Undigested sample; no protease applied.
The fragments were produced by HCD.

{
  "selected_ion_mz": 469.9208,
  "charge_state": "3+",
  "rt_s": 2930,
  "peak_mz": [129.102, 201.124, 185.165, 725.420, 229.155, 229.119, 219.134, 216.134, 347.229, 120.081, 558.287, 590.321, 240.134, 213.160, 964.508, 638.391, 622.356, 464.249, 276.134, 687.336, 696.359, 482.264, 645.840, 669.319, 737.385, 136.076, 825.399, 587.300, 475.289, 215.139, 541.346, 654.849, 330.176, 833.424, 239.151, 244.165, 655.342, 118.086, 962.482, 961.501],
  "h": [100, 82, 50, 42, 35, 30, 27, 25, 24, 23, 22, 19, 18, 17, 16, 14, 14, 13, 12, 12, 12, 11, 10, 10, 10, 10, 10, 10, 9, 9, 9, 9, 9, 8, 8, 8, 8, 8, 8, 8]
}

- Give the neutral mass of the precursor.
  Taking the proton mass 1.00728 off the m/z and then multiplying by 3 gives 1406.741 Da.

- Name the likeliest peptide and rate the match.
  VESKNLDFQKTV
Chance of being right: 0.99
Competing matches: n/a

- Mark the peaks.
  118.086 = y1; 120.081 = F immonium; 201.124 = a2; 216.134 = int. SK; 219.134 = y2; 229.119 = b2; 276.134 = int. FQ; 330.176 = int. SKN; 347.229 = y3; 464.249 = precursor-NH3³⁺; 475.289 = y4; 558.287 = b5; 590.321 = y10²⁺; 622.356 = y5; 645.840 = b11²⁺; 654.849 = y11²⁺; 737.385 = y6; 964.508 = y8

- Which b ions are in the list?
  b2, b5 and b11.

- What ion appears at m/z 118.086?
  m/z 118.086: y1, the last residue (V), charge 1+.